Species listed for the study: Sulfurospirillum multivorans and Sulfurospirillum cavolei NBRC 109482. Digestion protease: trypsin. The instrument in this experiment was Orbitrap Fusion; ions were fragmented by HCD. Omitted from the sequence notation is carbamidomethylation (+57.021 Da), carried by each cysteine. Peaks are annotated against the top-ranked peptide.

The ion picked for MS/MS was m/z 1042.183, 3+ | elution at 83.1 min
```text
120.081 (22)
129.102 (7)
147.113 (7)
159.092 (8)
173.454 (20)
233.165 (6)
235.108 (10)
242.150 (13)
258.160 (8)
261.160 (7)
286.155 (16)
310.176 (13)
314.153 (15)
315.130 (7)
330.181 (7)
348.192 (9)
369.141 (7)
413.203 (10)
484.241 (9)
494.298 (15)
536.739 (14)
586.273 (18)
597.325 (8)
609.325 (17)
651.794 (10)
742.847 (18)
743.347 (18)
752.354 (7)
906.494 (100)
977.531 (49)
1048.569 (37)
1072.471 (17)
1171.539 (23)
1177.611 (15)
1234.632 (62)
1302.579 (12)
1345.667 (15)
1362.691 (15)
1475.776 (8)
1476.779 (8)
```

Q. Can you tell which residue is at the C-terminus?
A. Lysine, K.

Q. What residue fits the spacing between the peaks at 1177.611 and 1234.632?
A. The gap is 57.021, which matches glycine (G), residue mass 57.021.

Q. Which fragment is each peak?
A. [(120.081, "F immonium"), (129.102, "y1-H2O"), (147.113, "y1"), (159.092, "W immonium"), (233.165, "internal-FL-CO"), (235.108, "internal-SF"), (242.150, "internal-LQ"), (258.160, "a2"), (261.160, "internal-FL"), (286.155, "b2"), (310.176, "y2"), (315.130, "internal-QGE"), (330.181, "internal-LSF-H2O"), (348.192, "internal-LSF"), (413.203, "internal-PTVD"), (484.241, "internal-PTVDA"), (494.298, "y4"), (536.739, "b9++"), (586.273, "b10++"), (597.325, "internal-PTVDAL"), (609.325, "y5"), (651.794, "b11++"), (742.847, "b13-H2O++"), (743.347, "b13-H2O++ 13C"), (906.494, "y8"), (977.531, "y9"), (1048.569, "y10"), (1072.471, "b9"), (1171.539, "b10"), (1177.611, "y11"), (1234.632, "y12"), (1302.579, "b11"), (1345.667, "y13-NH3"), (1362.691, "y13"), (1475.776, "y14"), (1476.779, "y14 13C")]

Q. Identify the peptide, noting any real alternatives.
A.
  VWNGKEDNEVMLSFLQGEAAPTVDALYK | confident